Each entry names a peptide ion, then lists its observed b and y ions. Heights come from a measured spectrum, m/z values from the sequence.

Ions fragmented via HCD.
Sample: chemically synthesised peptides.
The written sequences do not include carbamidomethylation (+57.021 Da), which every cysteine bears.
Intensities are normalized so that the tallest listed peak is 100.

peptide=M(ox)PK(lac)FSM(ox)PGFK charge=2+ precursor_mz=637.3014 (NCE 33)
• 147.113	30 [y1]
• 245.095	9 [b2]
• 294.181	16 [y2]
• 351.203	10 [y3]
• 415.199	1 [y7^2]
• 445.212	19 [b3]
• 448.255	100 [y4]
• 515.257	5 [y8^2]
• 563.784	37 [y9^2]
• 592.280	5 [b4]
• 595.291	9 [y5]
• 679.312	7 [b5]
• 682.323	32 [y6]
• 826.347	3 [b6]
• 829.391	56 [y7]
• 1029.507	20 [y8]
• 1126.560	13 [y9]

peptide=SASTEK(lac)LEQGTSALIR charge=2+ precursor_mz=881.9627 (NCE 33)
• 159.076	13 [b2]
• 175.119	37 [y1]
• 246.108	4 [b3]
• 288.203	12 [y2]
• 401.287	9 [y3]
• 472.324	6 [y4]
• 476.199	6 [b5]
• 559.356	14 [y5]
• 660.404	11 [y6]
• 676.315	6 [b6]
• 717.425	62 [y7]
• 789.399	4 [b7]
• 845.484	60 [y8]
• 974.527	100 [y9]
• 1087.611	86 [y10]
• 1287.727	43 [y11]
• 1362.638	6 [b13]
• 1416.769	15 [y12]
• 1517.817	4 [y13]

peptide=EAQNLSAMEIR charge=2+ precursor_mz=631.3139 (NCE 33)
• 175.119	34 [y1]
• 201.087	7 [b2]
• 288.203	23 [y2]
• 329.146	6 [b3]
• 417.246	9 [y3]
• 443.188	5 [b4]
• 548.286	17 [y4]
• 556.273	4 [b5]
• 619.323	39 [y5]
• 706.355	100 [y6]
• 819.439	38 [y7]
• 933.482	56 [y8]

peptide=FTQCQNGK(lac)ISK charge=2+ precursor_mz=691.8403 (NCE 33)
• 147.113	50 [y1]
• 234.145	100 [y2]
• 249.123	24 [b2]
• 347.229	38 [y3]
• 377.182	14 [b3]
• 604.366	65 [y5]
• 718.409	58 [y6]
• 846.468	41 [y7]

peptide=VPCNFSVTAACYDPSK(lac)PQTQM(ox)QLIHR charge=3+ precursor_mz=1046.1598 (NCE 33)
• 175.119	47 [y1]
• 312.178	30 [y2]
• 425.262	8 [y3]
• 634.332	38 [y10^2]
• 666.405	13 [y5]
• 734.390	11 [y11^2]
• 826.433	29 [y13^2]
• 941.499	13 [y7]
• 1042.546	18 [y8]
• 1267.658	100 [y10]
• 1651.858	10 [y13]

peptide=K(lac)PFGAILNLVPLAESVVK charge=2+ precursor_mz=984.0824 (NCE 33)
• 147.113	8 [y1]
• 246.181	13 [y2]
• 298.176	14 [b2]
• 345.250	5 [y3]
• 432.282	14 [y4]
• 445.245	43 [b3]
• 502.266	10 [b4]
• 513.803	5 [b9^2]
• 561.324	9 [y5]
• 563.337	2 [b10^2]
• 573.303	29 [b5]
• 611.863	2 [b11^2]
• 632.361	11 [y6]
• 686.387	21 [b6]
• 745.445	2 [y7]
• 799.471	8 [b7]
• 842.498	100 [y8]
• 884.024	4 [y17^2]
• 913.514	14 [b8]
• 941.567	24 [y9]
• 1026.598	13 [b9]
• 1054.651	16 [y10]
• 1125.667	33 [b10]
• 1168.694	29 [y11]
• 1281.778	35 [y12]
• 1394.862	15 [y13]
• 1465.899	7 [y14]
• 1522.920	13 [y15]
• 1669.989	7 [y16]
• 1767.042	2 [y17]